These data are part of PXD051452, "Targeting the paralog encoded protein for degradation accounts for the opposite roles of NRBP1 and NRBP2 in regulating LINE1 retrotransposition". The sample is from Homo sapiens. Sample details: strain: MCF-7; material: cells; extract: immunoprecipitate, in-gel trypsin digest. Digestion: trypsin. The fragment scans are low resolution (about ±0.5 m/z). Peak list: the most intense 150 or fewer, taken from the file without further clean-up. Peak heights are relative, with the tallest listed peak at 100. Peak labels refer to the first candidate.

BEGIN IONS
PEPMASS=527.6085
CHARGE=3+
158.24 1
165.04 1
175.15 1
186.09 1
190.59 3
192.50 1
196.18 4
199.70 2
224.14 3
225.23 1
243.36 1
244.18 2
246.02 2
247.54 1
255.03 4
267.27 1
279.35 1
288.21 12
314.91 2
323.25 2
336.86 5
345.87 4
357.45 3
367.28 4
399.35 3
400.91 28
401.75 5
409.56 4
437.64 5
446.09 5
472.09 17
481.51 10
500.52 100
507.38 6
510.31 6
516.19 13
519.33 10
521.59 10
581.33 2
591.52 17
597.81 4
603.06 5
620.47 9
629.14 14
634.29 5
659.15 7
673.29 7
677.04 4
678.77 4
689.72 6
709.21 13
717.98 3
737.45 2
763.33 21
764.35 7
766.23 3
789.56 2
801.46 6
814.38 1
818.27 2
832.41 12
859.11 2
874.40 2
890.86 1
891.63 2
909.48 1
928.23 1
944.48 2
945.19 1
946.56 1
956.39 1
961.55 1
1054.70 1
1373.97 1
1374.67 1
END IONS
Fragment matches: 400.91 b6-H2O 2+, 763.33 y6, 709.21 b11-H2O 2+, 481.51 b7 2+, 620.47 y5, 764.35 y6 isotope, 510.31 b4-NH3, 507.38 y4, 801.46 b6-NH3, 345.87 b5 2+, 224.14 b2-H2O, 961.55 b7
Hits:
* QLREYQE[+14.0157]LM[+15.9949]NVK (90%)
Modified residues: methylation on E7 and oxidation on M9
Bond coverage: 4 of 11
Protein match: Keratin, type II cytoskeletal 8 (KRT8, P05787)